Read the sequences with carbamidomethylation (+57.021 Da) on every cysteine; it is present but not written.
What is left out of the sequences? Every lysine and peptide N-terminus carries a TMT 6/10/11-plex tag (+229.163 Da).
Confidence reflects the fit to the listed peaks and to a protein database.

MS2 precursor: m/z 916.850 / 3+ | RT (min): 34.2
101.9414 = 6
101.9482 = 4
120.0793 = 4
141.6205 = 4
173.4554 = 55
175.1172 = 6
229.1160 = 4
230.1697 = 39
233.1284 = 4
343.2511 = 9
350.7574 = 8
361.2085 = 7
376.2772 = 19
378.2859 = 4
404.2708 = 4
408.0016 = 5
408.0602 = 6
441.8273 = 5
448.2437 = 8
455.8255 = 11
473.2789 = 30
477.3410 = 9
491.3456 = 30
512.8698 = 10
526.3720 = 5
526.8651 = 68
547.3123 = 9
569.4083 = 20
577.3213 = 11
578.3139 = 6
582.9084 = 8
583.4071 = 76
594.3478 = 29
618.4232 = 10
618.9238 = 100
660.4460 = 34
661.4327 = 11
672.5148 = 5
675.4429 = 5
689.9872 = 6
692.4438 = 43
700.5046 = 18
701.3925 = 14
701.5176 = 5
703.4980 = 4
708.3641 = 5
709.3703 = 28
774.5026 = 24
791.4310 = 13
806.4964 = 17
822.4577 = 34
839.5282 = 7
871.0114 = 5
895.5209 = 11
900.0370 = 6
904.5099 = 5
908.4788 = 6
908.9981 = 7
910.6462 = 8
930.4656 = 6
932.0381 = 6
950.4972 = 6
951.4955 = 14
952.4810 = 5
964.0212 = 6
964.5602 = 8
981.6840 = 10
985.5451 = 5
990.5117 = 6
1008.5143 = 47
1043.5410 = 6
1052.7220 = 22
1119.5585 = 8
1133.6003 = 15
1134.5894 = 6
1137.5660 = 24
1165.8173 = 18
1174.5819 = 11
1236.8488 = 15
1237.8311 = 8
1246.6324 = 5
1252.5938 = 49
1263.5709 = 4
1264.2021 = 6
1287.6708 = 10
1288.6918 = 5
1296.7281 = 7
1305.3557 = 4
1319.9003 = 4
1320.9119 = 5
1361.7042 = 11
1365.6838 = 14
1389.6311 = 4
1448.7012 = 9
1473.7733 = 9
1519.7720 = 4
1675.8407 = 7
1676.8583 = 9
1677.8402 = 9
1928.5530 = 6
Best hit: IKPLAALAM(+15.99)IDEGELDW(+31.99)K
Confidence: probable
Also possible: -
Chemical formula: C116[13C]12H209N24[15N]3O36S | Explained intensity: 58%
Explained peaks: 229.1160 is internal ID | 230.1697 is cleaved tag | 343.2511 is b1+ | 350.7574 is b2++ | 376.2772 is y1+ | 455.8255 is b4++ | 491.3456 is b5++ | 526.8651 is b6++ | 577.3213 is y2-NH3+ | 583.4071 is b7++ | 594.3478 is y2+ | 618.9238 is b8++ | 672.5148 is a2+ | 692.4438 is b9++ | 700.5046 is b2+ | 709.3703 is y3+ | 806.4964 is b11++ | 822.4577 is y4+ | 871.0114 is b12++ | 895.5209 is p-CH4SO+++ | 910.6462 is b4+ | 951.4955 is y5+ | 981.6840 is b5+ | 990.5117 is y6-H2O+ | 1008.5143 is y6+ | 1052.7220 is b6+ | 1119.5585 is y7-H2O+ | 1137.5660 is y7+ | 1165.8173 is b7+ | 1236.8488 is b8+ | 1252.5938 is y8+ | 1365.6838 is y9+ | 1448.7012 is y10-CH4SO+

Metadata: The sample originates from Arabidopsis thaliana. The sample: material: seedling. Digestion: trypsin. Run on Q Exactive, fragmented with HCD.